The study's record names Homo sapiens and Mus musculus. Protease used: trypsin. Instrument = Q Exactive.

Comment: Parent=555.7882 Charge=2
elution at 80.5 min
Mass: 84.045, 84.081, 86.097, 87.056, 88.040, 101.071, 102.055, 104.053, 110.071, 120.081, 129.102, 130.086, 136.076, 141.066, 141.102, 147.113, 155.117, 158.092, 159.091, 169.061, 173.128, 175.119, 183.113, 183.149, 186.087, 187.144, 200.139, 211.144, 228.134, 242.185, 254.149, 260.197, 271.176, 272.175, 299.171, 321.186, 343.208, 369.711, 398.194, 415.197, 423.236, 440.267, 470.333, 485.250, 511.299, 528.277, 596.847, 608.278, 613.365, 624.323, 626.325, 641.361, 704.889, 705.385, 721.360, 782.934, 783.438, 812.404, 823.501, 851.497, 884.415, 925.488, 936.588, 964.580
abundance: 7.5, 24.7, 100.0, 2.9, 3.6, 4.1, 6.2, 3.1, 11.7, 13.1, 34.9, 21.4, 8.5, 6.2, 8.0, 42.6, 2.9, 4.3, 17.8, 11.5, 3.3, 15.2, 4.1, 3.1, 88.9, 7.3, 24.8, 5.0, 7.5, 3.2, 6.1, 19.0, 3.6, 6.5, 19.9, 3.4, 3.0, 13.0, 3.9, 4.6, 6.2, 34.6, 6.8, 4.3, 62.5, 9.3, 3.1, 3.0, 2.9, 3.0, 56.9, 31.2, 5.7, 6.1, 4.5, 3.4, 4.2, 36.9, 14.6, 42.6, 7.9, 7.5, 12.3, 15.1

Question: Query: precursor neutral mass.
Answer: Take the m/z, subtract 1.00728, multiply what remains by 2, and you get 1109.562 Da.

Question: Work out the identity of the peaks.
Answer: 175.12 = y1 | 343.21 = y3 | 511.30 = y5 | 626.33 = y6 | 812.40 = y7 | 925.49 = y8 | 186.09 = b2 | 299.17 = b3 | 485.25 = b4 | 423.24 = y4-NH3 | 398.19 = y7-NH3²⁺ | 169.06 = b2-NH3 | 158.09 = a2 | 271.18 = a3 | 200.14 = int(NL-CO) | 228.13 = int(NL) | 415.20 = int(LWD) | 86.10 = imm L/I | 87.06 = imm N | 88.04 = imm D | 159.09 = imm W

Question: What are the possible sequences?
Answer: ANLWDAPPAR [almost certain]
Further peaks fit a co-eluting peptide: RLEEIPLIK, 2+, precursor 555.85. Ions: 147.11 = y1 | 260.20 = y2 | 470.33 = y4 | 528.28 = b4 | 641.36 = b5 | 851.50 = b7 | 964.58 = b8